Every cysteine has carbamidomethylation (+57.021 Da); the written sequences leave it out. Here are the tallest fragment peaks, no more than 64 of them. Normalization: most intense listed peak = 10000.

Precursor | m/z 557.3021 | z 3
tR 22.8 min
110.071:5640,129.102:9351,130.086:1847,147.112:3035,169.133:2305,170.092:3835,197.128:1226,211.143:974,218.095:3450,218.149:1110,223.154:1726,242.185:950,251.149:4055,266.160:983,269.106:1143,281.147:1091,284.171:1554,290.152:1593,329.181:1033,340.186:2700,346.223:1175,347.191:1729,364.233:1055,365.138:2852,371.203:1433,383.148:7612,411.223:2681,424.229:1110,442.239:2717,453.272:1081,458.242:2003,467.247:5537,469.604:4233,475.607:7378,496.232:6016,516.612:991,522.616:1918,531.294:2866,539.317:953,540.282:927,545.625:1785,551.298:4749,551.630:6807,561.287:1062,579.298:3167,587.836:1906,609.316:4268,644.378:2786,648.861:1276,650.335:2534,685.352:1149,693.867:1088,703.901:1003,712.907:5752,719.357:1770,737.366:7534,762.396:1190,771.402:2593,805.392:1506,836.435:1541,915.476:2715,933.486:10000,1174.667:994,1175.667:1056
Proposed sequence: NMHLLKPVSAHASHK
Estimated confidence: firm, 99%
Monoisotopic mass: 1668.8882 Da
Precursor error: -2.2 ppm
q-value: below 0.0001
Precursor neutral mass: 1668.884 Da
Residues whose order the peaks leave open: N1-M2
Assignments:
mz,ion
147.11,y1
284.17,y2
371.20,y3
442.24,y4
579.30,y5
290.15,y5++
650.34,y6
737.37,y7
836.44,y8
933.49,y9
467.25,y9++
531.29,y10++
1174.67,y11
587.84,y11++
644.38,y12++
712.91,y13++
475.61,y13+++
383.15,b3
496.23,b4
609.32,b5
693.87,b13++
762.40,b14++
129.10,y1-H2O
130.09,y1-NH3
266.16,y2-H2O
424.23,y4-H2O
561.29,y5-H2O
281.15,y5-H2O++
719.36,y7-H2O
915.48,y9-H2O
458.24,y9-H2O++
703.90,y13-H2O++
365.14,b3-H2O
685.35,b13-NH3++
218.10,a2
551.30,prec-H2O+++
551.63,prec-NH3+++
169.13,PV-CO internal
197.13,PV internal
223.15,HL-CO internal
242.19,LK internal
251.15,HL internal
269.11,MH internal
364.23,HLL internal
110.07,imm(H)
1175.67,y11 M+1

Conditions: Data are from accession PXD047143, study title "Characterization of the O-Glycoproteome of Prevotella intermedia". The sample derives from Prevotella intermedia ATCC 25611 = DSM 20706. Experimental condition: strain: ATCC 25611. For digestion, trypsin was used. Mass spectrometer used: Orbitrap Fusion Lumos.